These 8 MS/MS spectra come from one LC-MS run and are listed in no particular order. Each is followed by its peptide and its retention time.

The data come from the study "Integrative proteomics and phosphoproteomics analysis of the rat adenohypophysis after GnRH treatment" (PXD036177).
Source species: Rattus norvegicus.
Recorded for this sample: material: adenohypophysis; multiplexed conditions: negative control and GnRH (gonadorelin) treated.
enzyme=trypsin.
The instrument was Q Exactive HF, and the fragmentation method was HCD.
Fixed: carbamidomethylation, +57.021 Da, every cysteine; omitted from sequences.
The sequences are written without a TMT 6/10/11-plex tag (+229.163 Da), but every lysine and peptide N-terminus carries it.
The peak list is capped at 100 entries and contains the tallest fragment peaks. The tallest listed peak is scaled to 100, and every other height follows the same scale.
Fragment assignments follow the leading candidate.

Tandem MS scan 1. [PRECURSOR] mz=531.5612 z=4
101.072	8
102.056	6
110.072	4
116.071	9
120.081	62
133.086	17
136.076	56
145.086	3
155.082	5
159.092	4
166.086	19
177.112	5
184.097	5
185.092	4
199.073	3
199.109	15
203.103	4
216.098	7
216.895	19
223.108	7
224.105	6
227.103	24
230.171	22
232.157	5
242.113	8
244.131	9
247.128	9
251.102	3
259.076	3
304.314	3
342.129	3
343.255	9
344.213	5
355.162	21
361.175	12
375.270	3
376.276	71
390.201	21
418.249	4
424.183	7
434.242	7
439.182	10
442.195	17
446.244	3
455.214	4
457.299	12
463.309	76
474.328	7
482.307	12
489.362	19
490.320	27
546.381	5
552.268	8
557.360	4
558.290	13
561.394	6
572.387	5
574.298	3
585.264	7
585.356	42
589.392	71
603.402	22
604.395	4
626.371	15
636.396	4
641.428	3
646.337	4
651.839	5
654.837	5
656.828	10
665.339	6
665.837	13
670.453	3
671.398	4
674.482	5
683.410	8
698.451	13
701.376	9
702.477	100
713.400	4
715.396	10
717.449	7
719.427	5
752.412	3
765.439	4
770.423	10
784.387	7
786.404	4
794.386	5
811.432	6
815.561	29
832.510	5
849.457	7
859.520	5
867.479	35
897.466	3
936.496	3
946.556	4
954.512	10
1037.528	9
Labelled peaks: 376.276 y1, 463.309 y2, 232.157 y2(2+), 626.371 y3, 713.400 y4, 770.423 y5, 867.479 y6, 434.242 y6(2+), 954.512 y7, 654.837 y10(2+), 343.255 b1, 490.320 b2, 589.392 b3, 702.477 b4, 815.561 b5, 752.412 y5-H2O, 936.496 y7-H2O, 561.394 a3, 674.482 a4, 155.082 int. PG, 185.092 int. SP, 199.109 int. PE-CO, 216.098 int. QS, 223.108 int. SY-CO, 224.105 int. SPG-H2O, 227.103 int. PE, 242.113 int. SPG, 251.102 int. SY, 355.162 int. PEQ, 442.195 int. PEQS, 101.072 immonium Q, 102.056 immonium E, 120.081 immonium F, 136.076 immonium Y, 230.171 whole tag
Top hit: LFVLLPEQSPGSYSK [0.99]
RT (min): 51.0

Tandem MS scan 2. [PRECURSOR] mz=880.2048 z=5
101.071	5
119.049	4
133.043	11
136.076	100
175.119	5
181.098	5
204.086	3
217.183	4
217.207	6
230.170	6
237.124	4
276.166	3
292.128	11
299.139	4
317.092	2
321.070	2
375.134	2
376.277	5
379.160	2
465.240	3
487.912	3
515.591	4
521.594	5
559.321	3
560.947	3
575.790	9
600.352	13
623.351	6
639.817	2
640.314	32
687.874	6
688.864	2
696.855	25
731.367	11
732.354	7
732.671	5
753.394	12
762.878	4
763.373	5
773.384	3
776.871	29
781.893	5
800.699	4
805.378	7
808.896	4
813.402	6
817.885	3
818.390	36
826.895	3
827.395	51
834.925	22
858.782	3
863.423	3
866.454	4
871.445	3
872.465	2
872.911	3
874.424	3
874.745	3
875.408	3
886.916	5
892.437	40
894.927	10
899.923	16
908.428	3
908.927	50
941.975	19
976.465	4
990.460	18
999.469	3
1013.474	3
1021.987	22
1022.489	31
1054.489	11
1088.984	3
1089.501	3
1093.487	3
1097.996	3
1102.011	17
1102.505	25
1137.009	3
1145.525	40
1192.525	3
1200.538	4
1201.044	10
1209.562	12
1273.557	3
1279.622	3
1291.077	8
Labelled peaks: 175.119 y1, 276.166 y2, 600.352 y5, 559.321 y7(2+), 623.351 y8(2+), 687.874 y9(2+), 753.394 y10(2+), 834.925 y11(2+), 892.437 y12(2+), 941.975 y13(2+), 1021.987 y14(2+), 1102.011 y15(2+), 1145.525 y16(2+), 1209.562 y17(2+), 1291.077 y18(2+), 575.790 b5(2+), 1279.622 b6, 640.314 b6(2+), 696.855 b7(2+), 776.871 b8(2+), 827.395 b9(2+), 908.927 b10(2+), 990.460 b11(2+), 1054.489 b12(2+), 1097.996 b13(2+), 1013.474 y14-NH3(2+), 1093.487 y15-NH3(2+), 1137.009 y16-NH3(2+), 1200.538 y17-H2O(2+), 1201.044 y17-NH3(2+), 818.390 b9-H2O(2+), 899.923 b10-H2O(2+), 1089.501 b13-NH3(2+), 292.128 int. YQ, 321.070 int. CC, 375.134 int. CVD, 379.160 int. YQS, 101.071 immonium Q, 133.043 immonium C(cam), 136.076 immonium Y, 230.170 whole tag, 1022.489 y14(2+)+i, 1102.505 y15(2+)+i
Top hit: KCQCDELCTYYQSCCVDYMEQCKPQVTR [0.99]
RT (min): 39.1

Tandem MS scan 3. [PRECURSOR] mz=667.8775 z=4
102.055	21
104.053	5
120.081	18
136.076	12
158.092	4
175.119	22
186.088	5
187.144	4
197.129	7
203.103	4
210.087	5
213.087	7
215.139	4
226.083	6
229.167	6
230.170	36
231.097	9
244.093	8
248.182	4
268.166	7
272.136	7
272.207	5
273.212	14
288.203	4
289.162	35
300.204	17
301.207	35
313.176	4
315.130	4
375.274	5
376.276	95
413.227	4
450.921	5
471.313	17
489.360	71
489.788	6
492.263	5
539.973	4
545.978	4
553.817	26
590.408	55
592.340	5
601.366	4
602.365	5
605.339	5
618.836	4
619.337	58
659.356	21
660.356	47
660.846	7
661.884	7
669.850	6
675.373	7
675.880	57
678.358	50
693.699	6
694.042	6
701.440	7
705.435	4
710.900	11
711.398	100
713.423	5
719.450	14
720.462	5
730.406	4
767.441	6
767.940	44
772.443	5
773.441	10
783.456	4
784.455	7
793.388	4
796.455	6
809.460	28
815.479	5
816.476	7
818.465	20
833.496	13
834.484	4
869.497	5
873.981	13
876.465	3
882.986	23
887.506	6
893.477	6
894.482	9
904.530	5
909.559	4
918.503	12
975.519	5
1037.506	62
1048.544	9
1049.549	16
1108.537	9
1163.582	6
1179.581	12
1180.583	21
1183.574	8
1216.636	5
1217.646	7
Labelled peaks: 376.276 y1, 489.360 y2, 590.408 y3, 719.450 y4, 833.496 y5, 904.530 y6, 492.263 b2, 489.788 b4(2+), 553.817 b5(2+), 619.337 b6(2+), 675.880 b7(2+), 711.398 b8(2+), 767.940 b9(2+), 818.465 b10(2+), 882.986 b11(2+), 918.503 b12(2+), 975.519 b13(2+), 701.440 y4-H2O, 815.479 y5-H2O, 887.506 y6-NH3, 809.460 b10-H2O(2+), 873.981 b11-H2O(2+), 158.092 int. AN-CO, 186.088 int. AN, 187.144 int. LT-CO, 197.129 int. LT-H2O, 203.103 int. TE-CO, 213.087 int. TE-H2O, 215.139 int. LT, 226.083 int. NE-H2O, 231.097 int. TE, 244.093 int. NE, 315.130 int. EAN, 102.055 immonium E, 104.053 immonium M, 120.081 immonium F, 230.170 whole tag
Top hit: FDKEQMIALTEANETLK [0.99]
RT (min): 47.6

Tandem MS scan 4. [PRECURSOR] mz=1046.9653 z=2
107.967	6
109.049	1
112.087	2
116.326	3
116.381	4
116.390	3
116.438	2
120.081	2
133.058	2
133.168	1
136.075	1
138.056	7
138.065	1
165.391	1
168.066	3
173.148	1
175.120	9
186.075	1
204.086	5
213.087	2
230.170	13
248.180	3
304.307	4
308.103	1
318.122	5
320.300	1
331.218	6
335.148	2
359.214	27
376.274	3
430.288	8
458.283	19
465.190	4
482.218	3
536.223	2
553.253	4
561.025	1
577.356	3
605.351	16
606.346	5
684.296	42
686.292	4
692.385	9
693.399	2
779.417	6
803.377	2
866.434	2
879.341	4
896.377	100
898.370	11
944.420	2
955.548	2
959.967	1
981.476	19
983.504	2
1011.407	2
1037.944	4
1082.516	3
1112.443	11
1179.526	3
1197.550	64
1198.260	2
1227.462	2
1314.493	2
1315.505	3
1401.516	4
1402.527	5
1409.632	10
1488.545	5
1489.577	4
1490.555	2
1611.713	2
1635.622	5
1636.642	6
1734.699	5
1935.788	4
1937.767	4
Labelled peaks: 175.120 y1, 335.148 y2, 482.218 y3, 553.253 y4, 684.296 y5, 896.377 y7, 1011.407 y8, 1112.443 y9, 1227.462 y10, 1314.493 y11, 1401.516 y12, 1488.545 y13, 1635.622 y14, 1734.699 y15, 359.214 b1, 458.283 b2, 605.351 b3, 692.385 b4, 779.417 b5, 866.434 b6, 981.476 b7, 1082.516 b8, 1197.550 b9, 1409.632 b11, 1611.713 b13, 318.122 y2-NH3, 465.190 y3-NH3, 536.223 y4-NH3, 879.341 y7-NH3, 1179.526 b9-H2O, 331.218 a1, 430.288 a2, 577.356 a3, 1037.944 precursor-H2O(2+), 213.087 int. DP, 112.087 immonium R-NH3, 120.081 immonium F, 230.170 whole tag, 1315.505 y11+i, 1402.527 y12+i
Top hit: EVFSSSDTDPDMAFCR [0.99]
RT (min): 41.6

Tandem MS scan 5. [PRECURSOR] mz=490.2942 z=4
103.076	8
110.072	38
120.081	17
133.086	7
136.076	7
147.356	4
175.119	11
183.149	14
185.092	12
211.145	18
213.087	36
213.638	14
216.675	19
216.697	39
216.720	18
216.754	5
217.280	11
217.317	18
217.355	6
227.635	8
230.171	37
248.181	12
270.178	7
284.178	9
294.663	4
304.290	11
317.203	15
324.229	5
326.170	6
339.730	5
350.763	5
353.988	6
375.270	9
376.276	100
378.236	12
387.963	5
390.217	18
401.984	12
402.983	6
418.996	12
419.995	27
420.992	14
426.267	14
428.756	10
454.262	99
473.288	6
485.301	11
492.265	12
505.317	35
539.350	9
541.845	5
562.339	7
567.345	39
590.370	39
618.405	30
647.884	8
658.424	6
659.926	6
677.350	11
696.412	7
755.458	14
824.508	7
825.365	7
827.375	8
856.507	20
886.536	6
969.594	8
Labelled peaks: 376.276 y1, 505.317 y2, 618.405 y3, 755.458 y4, 378.236 y4(2+), 856.507 y5, 428.756 y5(2+), 969.594 y6, 485.301 y6(2+), 541.845 y7(2+), 590.370 y8(2+), 647.884 y9(2+), 696.412 y10(2+), 317.203 b1, 454.262 b2, 227.635 b2(2+), 567.345 b3, 284.178 b3(2+), 390.217 b5(2+), 426.267 a2, 539.350 a3, 183.149 int. LP-CO, 185.092 int. PD-CO, 211.145 int. LP, 213.087 int. PD, 324.229 int. PII, 326.170 int. LPD, 562.339 int. PIITH, 110.072 immonium H, 230.171 whole tag
Top hit: SHLPDPIITHLEK [0.99]
RT (min): 38.8

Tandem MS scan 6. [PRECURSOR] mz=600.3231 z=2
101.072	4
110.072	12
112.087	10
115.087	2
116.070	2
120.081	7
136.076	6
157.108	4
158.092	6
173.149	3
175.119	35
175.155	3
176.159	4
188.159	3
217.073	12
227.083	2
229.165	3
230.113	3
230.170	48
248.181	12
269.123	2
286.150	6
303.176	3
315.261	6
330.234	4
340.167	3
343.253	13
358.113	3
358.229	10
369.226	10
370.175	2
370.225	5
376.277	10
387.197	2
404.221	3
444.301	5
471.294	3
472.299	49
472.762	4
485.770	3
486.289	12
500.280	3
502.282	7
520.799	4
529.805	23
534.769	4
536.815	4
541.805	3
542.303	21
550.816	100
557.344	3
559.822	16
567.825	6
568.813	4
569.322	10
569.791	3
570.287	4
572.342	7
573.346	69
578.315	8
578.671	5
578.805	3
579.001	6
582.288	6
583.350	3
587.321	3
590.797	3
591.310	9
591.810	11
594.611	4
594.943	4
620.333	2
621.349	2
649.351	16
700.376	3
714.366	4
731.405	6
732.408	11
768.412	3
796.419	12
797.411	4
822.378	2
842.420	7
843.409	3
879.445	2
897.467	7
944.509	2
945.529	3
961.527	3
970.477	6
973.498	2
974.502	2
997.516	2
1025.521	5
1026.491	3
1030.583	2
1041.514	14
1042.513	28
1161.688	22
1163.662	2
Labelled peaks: 175.119 y1, 303.176 y2, 404.221 y3, 714.366 y5, 842.420 y6, 358.229 b1, 486.289 b2, 649.351 b3, 796.419 b4, 897.467 b5, 1025.521 b6, 157.108 y1-H2O, 158.092 y1-NH3, 286.150 y2-NH3, 387.197 y3-NH3, 879.445 b5-H2O, 330.234 a1, 621.349 a3, 591.310 precursor-H2O(2+), 591.810 precursor-NH3(2+), 101.072 immonium Q, 112.087 immonium R-NH3, 120.081 immonium F, 136.076 immonium Y, 230.170 whole tag
Top hit: QQYFTQR [0.99]
RT (min): 20.1

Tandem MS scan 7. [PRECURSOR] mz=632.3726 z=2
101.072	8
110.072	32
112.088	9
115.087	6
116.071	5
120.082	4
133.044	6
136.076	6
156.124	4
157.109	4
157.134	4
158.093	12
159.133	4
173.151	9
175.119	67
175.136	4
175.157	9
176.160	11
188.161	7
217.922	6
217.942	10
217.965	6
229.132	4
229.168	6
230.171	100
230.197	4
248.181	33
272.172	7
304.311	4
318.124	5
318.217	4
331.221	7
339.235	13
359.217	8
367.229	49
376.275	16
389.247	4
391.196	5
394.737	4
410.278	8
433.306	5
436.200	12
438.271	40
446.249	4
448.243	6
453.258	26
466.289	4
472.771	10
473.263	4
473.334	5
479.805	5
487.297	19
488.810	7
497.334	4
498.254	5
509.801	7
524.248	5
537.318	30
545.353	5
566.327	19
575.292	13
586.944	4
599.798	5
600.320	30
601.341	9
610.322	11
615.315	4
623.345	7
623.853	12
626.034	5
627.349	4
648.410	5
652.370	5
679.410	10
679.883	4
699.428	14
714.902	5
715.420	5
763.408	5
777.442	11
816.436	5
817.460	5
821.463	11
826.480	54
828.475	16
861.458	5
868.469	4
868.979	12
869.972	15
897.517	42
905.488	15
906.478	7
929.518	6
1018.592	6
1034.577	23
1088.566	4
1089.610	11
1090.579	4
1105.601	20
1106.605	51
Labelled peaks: 175.119 y1, 487.297 y4, 826.480 y7, 897.517 y8, 367.229 b1, 438.271 b2, 648.410 b4, 777.442 b5, 905.488 b6, 453.258 b6(2+), 1018.592 b7, 509.801 b7(2+), 1089.610 b8, 157.109 y1-H2O, 158.093 y1-NH3, 229.132 y2-NH3, 339.235 a1, 410.278 a2, 623.853 precursor-NH3(2+), 652.370 int. PIEQLA, 101.072 immonium Q, 110.072 immonium H, 112.088 immonium R-NH3, 230.171 whole tag
Top hit: HAPIEQLAR [0.99]
RT (min): 20.4

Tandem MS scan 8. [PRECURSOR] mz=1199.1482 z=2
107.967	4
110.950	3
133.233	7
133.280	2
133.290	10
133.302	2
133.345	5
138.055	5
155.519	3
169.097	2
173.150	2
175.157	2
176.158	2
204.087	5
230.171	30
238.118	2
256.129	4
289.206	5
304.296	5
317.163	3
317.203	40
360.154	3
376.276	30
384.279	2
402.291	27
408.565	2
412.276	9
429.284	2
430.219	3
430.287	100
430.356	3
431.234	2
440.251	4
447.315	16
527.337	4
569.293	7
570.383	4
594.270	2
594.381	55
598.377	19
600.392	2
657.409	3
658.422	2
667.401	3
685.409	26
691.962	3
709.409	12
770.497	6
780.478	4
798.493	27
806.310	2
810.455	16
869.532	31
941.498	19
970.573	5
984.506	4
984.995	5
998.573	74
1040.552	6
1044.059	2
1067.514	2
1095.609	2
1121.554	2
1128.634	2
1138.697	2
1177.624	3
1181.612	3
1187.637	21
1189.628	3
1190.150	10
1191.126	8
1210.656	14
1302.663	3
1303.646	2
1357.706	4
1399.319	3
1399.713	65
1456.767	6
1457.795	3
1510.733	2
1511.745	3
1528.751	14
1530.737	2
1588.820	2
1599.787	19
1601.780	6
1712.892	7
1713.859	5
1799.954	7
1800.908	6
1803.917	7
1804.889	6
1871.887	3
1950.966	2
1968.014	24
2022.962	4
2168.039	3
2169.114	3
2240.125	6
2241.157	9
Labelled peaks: 376.276 y1, 447.315 y2, 594.381 y3, 709.409 y4, 810.455 y5, 941.498 y6, 1040.552 y7, 1187.637 y8, 1302.663 y9, 1399.713 y10, 1528.751 y11, 1599.787 y12, 1712.892 y13, 1968.014 y16, 984.506 y16(2+), 317.203 b1, 430.287 b2, 527.337 b3, 598.377 b4, 685.409 b5, 798.493 b6, 869.532 b7, 998.573 b8, 1210.656 b10, 1357.706 b11, 1803.917 b15, 1950.966 b16, 1510.733 y11-H2O, 1511.745 y11-NH3, 412.276 b2-H2O, 667.401 b5-H2O, 780.478 b6-H2O, 289.206 a1, 402.291 a2, 570.383 a4, 657.409 a5, 770.497 a6, 970.573 a8, 1190.150 precursor-H2O(2+), 169.097 int. PA, 238.118 int. PAS-H2O, 256.129 int. PAS, 360.154 int. PDF, 440.251 int. PASLA, 569.293 int. PASLAE, 230.171 whole tag
Top hit: SLPASLAEPDFVMTDFAK [0.99]
RT (min): 51.8